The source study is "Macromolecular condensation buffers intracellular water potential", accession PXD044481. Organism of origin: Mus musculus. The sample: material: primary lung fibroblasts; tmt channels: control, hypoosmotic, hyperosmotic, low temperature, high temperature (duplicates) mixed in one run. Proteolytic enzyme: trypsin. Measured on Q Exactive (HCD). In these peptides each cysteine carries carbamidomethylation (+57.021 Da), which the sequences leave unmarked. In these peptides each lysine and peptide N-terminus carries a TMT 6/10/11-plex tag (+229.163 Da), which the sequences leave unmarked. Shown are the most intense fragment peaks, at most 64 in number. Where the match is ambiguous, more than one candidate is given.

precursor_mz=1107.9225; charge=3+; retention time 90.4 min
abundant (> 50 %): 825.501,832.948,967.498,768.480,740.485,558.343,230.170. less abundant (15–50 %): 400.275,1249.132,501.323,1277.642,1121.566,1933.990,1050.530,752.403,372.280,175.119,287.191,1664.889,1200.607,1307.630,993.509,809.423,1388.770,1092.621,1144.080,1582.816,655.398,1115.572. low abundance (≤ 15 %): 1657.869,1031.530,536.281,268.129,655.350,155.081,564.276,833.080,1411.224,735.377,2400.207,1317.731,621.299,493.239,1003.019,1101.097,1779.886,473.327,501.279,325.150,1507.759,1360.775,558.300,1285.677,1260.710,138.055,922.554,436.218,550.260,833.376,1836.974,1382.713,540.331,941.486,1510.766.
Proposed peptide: GLTGPIGPP[Oxidation]GPAGAPGDKGEAGPSGPPGPTGAR (prob. 90%)
PTMs: oxidation on P9
Calculated monoisotopic mass: 3320.7519 Da
Precursor mass error: -1.9 ppm
Backbone bonds with an ion: 24 of 32
From protein: Collagen alpha-1(I) chain (Col1a1, P11087)
Ions assigned: {"175.119": "y1", "501.279": "y5", "558.300": "y6", "655.350": "y7", "752.403": "y8", "809.423": "y9", "993.509": "y11", "1050.530": "y12", "1121.566": "y13", "1307.630": "y15", "1664.889": "y16", "832.948": "y16++", "1933.990": "y19", "967.498": "y19++", "1003.019": "y20++", "1031.530": "y21++", "1115.572": "y23++", "1144.080": "y24++", "2400.207": "y25", "1200.607": "y25++", "1249.132": "y26++", "1277.642": "y27++", "287.191": "b1", "400.275": "b2", "501.323": "b3", "558.343": "b4", "655.398": "b5", "768.480": "b6", "825.501": "b7", "922.554": "b8", "1092.621": "b10", "1260.710": "b12", "1317.731": "b13", "1388.770": "b14", "1657.869": "b17", "1101.097": "b20++", "1285.677": "b25++", "735.377": "y8-NH3", "540.331": "b4-H2O", "372.280": "a2", "473.327": "a3", "740.485": "a6", "1360.775": "a14", "155.081": "internal GP", "268.129": "internal GPP[Oxidation]", "325.150": "internal GPP[Oxidation]G", "436.218": "internal PP[Oxidation]GPA", "493.239": "internal PP[Oxidation]GPAG", "230.170": "intact tag"}